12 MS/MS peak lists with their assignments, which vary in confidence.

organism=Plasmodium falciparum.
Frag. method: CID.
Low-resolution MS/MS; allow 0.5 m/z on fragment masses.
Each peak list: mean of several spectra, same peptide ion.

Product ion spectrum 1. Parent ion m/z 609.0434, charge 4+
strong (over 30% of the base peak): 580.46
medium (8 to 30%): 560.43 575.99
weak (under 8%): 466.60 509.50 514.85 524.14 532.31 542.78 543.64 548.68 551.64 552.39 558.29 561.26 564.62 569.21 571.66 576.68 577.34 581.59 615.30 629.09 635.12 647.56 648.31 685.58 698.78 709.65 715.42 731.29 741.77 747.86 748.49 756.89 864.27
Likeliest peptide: QNHITITNDKGRLS[Phospho]QDEIDR (likely); or QNHITIT[Phospho]NDKGRLSQDEIDR (long shot); or QNHIT[Phospho]ITNDKGRLSQDEIDR (long shot)
Explained peaks (best match): -

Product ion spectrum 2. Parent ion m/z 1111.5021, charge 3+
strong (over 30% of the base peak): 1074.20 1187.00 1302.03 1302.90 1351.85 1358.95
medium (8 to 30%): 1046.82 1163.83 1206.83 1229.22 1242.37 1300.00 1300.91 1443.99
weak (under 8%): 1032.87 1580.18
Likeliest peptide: AFDDAITEFDNVSEDSYKDS[Phospho]TLIM[Oxidation]QLLR (long shot); or AFDDAITEFDNVSEDS[Phospho]YKDSTLIM[Oxidation]QLLR (long shot); or AFDDAITEFDNVS[Phospho]EDSYKDSTLIM[Oxidation]QLLR (long shot); or AFDDAITEFDNVSEDSYKDST[Phospho]LIM[Oxidation]QLLR (long shot)
Explained peaks (best match):
ion	m/z
y26-H2O+++	1032.87
b21-H2O++	1206.83
y21++	1300.00
b27++	1580.18

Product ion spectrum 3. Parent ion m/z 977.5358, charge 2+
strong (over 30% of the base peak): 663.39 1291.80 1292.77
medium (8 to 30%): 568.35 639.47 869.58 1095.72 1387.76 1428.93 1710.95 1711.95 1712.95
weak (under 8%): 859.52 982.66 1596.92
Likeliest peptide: [Dimethyl]-AAPEEHPVLLTEAPLNPK (near certain)
Explained peaks:
ion	m/z
y5	568.35
y6	639.47
b6	663.39
b8	859.52
y8	869.58
y9	982.66
y10	1095.72
y12	1291.80
y12 iso1	1292.77
y13	1428.93
b15	1596.92
b16	1710.95
b16 iso1	1711.95

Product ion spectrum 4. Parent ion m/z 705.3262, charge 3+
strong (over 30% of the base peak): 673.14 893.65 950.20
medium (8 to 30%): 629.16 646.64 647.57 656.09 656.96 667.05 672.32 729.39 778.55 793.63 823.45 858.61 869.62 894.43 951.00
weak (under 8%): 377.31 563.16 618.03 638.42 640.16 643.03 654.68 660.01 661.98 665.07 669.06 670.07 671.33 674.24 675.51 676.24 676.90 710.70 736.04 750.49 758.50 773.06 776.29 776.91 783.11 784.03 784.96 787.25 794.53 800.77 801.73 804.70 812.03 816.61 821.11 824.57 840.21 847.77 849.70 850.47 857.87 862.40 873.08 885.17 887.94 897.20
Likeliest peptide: SKLAEQAERYDEMADAMR (near certain)
Explained peaks:
ion	m/z
y3	377.31
y10++	629.16
b11++	646.64
y12++	729.39
y13++	793.63
y7	823.45
b15++	869.62
y15++	893.65
y16++	950.20

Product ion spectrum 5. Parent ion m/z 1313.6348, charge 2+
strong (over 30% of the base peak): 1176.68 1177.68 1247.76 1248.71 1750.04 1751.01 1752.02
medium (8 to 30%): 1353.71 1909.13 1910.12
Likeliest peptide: TYTLC[Carbamidomethyl]GT[Phospho]PEYIAPEILLNVGHGK (long shot); or TYT[Phospho]LC[Carbamidomethyl]GTPEYIAPEILLNVGHGK (long shot); or T[Phospho]YTLC[Carbamidomethyl]GTPEYIAPEILLNVGHGK (long shot); or TY[Phospho]TLC[Carbamidomethyl]GTPEYIAPEILLNVGHGK (long shot)
Explained peaks (best match):
ion	m/z
y11	1176.68
y11 iso1	1177.68
y12	1247.76
y12 iso1	1248.71
y16	1750.04
y16 iso1	1751.01

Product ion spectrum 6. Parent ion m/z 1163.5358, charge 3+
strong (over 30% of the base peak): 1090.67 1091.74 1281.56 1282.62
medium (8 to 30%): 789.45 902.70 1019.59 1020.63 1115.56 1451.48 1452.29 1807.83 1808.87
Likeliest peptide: RAFDDAITEFDNVS[Phospho]EDSYKDSTLIM[Oxidation]QLLR (toss-up); or RAFDDAITEFDNVSEDS[Phospho]YKDSTLIM[Oxidation]QLLR (long shot); or RAFDDAITEFDNVSEDSY[Phospho]KDSTLIM[Oxidation]QLLR (long shot); or RAFDDAITEFDNVSEDSYKDS[Phospho]TLIM[Oxidation]QLLR (long shot)
Explained peaks (best match):
ion	m/z
y6 or b7	789.45
y7	902.70
b9	1019.59
y9	1090.67
y9 iso1	1091.74
b11	1281.56
y25-H3PO4++	1451.48
b16-H3PO4	1807.83
b16-H3PO4 iso1	1808.87

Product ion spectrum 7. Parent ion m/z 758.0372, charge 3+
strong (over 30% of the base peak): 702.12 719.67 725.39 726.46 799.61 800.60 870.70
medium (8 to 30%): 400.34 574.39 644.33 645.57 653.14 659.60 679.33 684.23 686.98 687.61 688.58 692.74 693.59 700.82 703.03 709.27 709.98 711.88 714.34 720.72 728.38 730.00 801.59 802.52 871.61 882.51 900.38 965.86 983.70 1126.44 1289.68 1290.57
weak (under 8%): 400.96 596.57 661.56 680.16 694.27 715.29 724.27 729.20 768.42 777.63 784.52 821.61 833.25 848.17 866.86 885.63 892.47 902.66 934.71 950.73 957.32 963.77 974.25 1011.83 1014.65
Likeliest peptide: TWTLC[Carbamidomethyl]GT[Phospho]PEYLAPEIILSK (toss-up); or TWT[Phospho]LC[Carbamidomethyl]GTPEYLAPEIILSK (long shot); or T[Phospho]WTLC[Carbamidomethyl]GTPEYLAPEIILSK (long shot)
Explained peaks (best match):
ion	m/z
y7++	400.34
b10-H3PO4++	596.57
b5-H2O	644.33
b10++	645.57
b11-H3PO4++	653.14
y12++	686.98
b11++	702.12
b6	719.67
prec-H3PO4+++	725.39
b12-H2O++ or y13-H3PO4++	728.38
y7	799.61
y7 iso1	800.60
y8	870.70
y8 iso1	871.61
b7-H2O	882.51
b7	900.38
b16++	963.77
y9	983.70
b18-H3PO4++	1014.65
b9	1126.44
b10	1289.68

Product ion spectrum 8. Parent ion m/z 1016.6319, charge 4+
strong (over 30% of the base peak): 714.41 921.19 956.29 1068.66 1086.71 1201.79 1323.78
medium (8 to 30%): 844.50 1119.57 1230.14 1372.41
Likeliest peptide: NVRNDDEDDDDDEDDDEEDDEDKNESSNYNNNKK (toss-up)
Explained peaks:
ion	m/z
b6	714.41
y23+++	921.19
b24+++	956.29
y9	1068.66
y18++	1086.71
y20++	1201.79
y22++	1323.78
y23-H2O++ or y23-NH3++	1372.41

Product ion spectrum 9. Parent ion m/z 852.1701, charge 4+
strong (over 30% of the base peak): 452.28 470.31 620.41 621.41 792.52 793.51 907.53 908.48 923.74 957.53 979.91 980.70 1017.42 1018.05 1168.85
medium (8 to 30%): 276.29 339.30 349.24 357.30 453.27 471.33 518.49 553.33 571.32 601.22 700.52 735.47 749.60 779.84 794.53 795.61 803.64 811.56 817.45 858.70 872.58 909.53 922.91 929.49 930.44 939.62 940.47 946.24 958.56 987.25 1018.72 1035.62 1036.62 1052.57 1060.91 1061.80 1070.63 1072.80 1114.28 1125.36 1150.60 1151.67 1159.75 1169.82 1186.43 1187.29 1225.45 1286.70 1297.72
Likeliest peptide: [Acetyl]-ADKLTEEQISEFKEAFSLFDKDGDGTITTK (toss-up); or ADK[Acetyl]LTEEQISEFKEAFSLFDKDGDGTITTK (toss-up)
Explained peaks (best match):
ion	m/z
b3-H2O	339.30
y3	349.24
b3	357.30
b4-H2O	452.28
b4	470.31
b4 iso1	471.33
y10++	518.49
b5-H2O	553.33
b5	571.32
y6	620.41
y6 iso1	621.41
b6	700.52
y7	735.47
y14++	749.60
y8	792.52
y8 iso1	793.51
y22+++	817.45
y16++	858.70
b15-H2O++ or b22+++	872.58
y9	907.53
y9 iso1	908.48
y17++	922.91
a8 or b24+++	929.49
b16-H2O++ or y25+++	946.24
b8	957.53
b8 iso1	958.56
y26+++	979.91
y18++	987.25
y27+++	1017.42
y10	1035.62
y10 iso1	1036.62
b9-H2O	1052.57
y19++	1060.91
b9	1070.63
y20++	1125.36
y11	1150.60
y11 iso1	1151.67
y21-H2O++	1159.75
y21++	1168.85
b20++	1186.43
y22++	1225.45
b11	1286.70
y12	1297.72

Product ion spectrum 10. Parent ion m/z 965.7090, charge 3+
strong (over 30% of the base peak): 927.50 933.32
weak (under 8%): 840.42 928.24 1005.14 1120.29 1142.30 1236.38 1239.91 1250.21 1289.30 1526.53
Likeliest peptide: HYEDDDDDDDYQPPRHSS[Phospho]LPNER (long shot); or HYEDDDDDDDYQPPRHS[Phospho]SLPNER (long shot); or HYEDDDDDDDY[Phospho]QPPRHSSLPNER (long shot)
Explained peaks (best match):
ion	m/z
prec-H3PO4+++	933.32
b8	1005.14
b9	1120.29
b19-H3PO4++	1142.30
b12	1526.53

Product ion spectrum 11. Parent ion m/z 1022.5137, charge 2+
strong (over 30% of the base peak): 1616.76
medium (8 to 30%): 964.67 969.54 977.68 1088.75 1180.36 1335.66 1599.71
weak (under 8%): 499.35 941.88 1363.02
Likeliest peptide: QLIVSNASC[Carbamidomethyl]TTNC[Pyro-carbamidomethyl]LAPLAK (toss-up)
Explained peaks:
ion	m/z
y5	499.35
b15-NH3	1599.71
b15	1616.76

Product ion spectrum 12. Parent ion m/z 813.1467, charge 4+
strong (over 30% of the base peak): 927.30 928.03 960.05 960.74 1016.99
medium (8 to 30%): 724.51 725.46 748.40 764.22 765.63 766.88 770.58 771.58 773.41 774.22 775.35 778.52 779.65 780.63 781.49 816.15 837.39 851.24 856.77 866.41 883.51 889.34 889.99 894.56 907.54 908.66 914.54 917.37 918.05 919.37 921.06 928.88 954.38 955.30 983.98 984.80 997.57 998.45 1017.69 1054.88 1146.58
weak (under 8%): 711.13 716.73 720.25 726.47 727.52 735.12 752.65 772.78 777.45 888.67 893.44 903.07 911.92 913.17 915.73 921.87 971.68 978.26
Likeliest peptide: T[Phospho]TGIVLDSGDGVSHTVPIYEGYALPHAIMR (toss-up); or TT[Phospho]GIVLDSGDGVSHTVPIYEGYALPHAIMR (long shot); or TTGIVLDS[Phospho]GDGVSHTVPIYEGYALPHAIMR (long shot)
Explained peaks (best match):
ion	m/z
y6	724.51
y6 iso1	725.46
y7	837.39
y8	908.66
y17++	984.80